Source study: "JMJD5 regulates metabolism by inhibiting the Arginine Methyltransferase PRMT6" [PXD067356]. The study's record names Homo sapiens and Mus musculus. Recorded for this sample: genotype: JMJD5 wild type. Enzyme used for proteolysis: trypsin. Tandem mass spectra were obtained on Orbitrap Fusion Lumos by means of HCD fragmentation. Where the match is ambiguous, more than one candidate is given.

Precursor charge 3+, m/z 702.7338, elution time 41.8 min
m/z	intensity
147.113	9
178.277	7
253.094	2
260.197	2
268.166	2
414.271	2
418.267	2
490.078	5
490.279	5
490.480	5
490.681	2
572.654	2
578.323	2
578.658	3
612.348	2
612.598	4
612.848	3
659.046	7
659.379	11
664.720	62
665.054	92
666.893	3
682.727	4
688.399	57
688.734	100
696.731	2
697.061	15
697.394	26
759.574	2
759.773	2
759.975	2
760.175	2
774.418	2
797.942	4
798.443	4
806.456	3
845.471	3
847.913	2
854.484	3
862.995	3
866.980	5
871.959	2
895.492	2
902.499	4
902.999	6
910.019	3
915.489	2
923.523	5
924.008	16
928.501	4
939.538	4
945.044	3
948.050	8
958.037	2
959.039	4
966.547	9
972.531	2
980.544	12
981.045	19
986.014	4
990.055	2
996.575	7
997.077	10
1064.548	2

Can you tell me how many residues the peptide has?
Residue count: 19.

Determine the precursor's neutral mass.
From (m/z − 1.00728) × 3 we get 2105.180 Da.

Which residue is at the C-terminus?
The residue is lysine (K).

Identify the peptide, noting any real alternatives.
[Carbamyl]-APGIIPRISVREPMQTGIK
How sure: 85%

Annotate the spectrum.
  147.113 y1
  260.197 y2
  418.267 y4
  774.418 y7
  806.456 y14++
  862.995 y15++
  948.050 y17++
  996.575 y18++
  664.720 y18+++
  666.893 b12++
  895.492 b16++
  924.008 b17++
  980.544 b18++
  797.942 y14-NH3++
  854.484 y15-NH3++
  939.538 y17-NH3++
  915.489 b17-NH3++
  696.731 precursor-H2O+++
  697.061 precursor-NH3+++
  665.054 y18+++ M+1
  697.394 precursor-NH3+++ M+1
  798.443 y14-NH3++ M+1
  981.045 b18++ M+1
  997.077 y18++ M+1